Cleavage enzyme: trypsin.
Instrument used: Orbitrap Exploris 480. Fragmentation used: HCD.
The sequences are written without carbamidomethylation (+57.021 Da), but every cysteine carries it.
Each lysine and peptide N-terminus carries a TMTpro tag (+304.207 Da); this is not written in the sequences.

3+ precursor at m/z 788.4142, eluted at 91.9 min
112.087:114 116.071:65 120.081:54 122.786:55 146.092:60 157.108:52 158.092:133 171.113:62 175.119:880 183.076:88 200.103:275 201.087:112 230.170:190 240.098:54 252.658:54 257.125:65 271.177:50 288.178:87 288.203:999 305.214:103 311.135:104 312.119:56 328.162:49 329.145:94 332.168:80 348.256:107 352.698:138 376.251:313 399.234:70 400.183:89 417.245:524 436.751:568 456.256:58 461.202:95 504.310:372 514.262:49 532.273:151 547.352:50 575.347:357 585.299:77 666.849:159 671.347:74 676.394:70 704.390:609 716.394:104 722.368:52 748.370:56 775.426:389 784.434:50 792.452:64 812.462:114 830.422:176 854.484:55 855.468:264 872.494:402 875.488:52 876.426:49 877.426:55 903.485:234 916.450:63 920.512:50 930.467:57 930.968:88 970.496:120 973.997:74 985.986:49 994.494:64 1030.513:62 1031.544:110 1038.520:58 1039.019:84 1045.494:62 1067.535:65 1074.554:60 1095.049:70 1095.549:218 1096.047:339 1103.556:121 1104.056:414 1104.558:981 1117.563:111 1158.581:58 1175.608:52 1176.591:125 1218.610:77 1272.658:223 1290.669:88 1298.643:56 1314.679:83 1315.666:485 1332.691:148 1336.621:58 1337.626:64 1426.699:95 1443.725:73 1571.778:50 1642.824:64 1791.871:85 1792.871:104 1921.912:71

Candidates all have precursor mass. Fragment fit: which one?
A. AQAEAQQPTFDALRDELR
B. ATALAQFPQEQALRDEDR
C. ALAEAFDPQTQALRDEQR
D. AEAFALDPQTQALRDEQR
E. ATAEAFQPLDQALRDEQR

Result: A, AQAEAQQPTFDALRDELR.

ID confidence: very high, 99%
Peaks accounted for: [(112.09, "imm(R-NH3)"), (120.08, "imm(F)"), (157.11, "y1-H2O"), (158.09, "y1-NH3"), (175.12, "y1"), (183.08, "int. AE-H2O"), (200.10, "int. QA"), (201.09, "int. AE"), (257.13, "int. QQ"), (271.18, "y2-NH3"), (288.20, "y2"), (305.21, "intact tag"), (311.14, "int. QAE-H2O"), (328.16, "int. AQQ"), (329.15, "int. QAE"), (348.26, "a1"), (376.25, "b1"), (399.23, "y3-H2O"), (400.18, "int. QAEA"), (417.25, "y3"), (436.75, "y7(2+)"), (456.26, "int. DALR"), (461.20, "int. PTFD"), (504.31, "b2"), (514.26, "y4-H2O"), (532.27, "y4"), (547.35, "a3"), (575.35, "b3"), (666.85, "y11(2+)"), (671.35, "y5-NH3"), (676.39, "a4"), (704.39, "b4"), (722.37, "y12-NH3(2+)"), (775.43, "b5"), (784.43, "y6-NH3"), (830.42, "y14(2+)"), (854.48, "y7-H2O"), (855.47, "y7-NH3"), (872.49, "y7"), (875.49, "a6"), (903.49, "b6"), (930.47, "y16(2+)"), (930.97, "y16(2+)+i"), (970.50, "y8-NH3"), (974.00, "b15(2+)"), (985.99, "y17-NH3(2+)"), (994.49, "y17(2+)"), (1031.54, "b7"), (1038.52, "b16(2+)"), (1039.02, "b16(2+)+i"), (1117.56, "y9-NH3"), (1218.61, "y10-NH3"), (1314.68, "y11-H2O"), (1315.67, "y11-NH3"), (1332.69, "y11"), (1443.73, "y12-NH3"), (1571.78, "y13-NH3"), (1642.82, "y14-NH3")]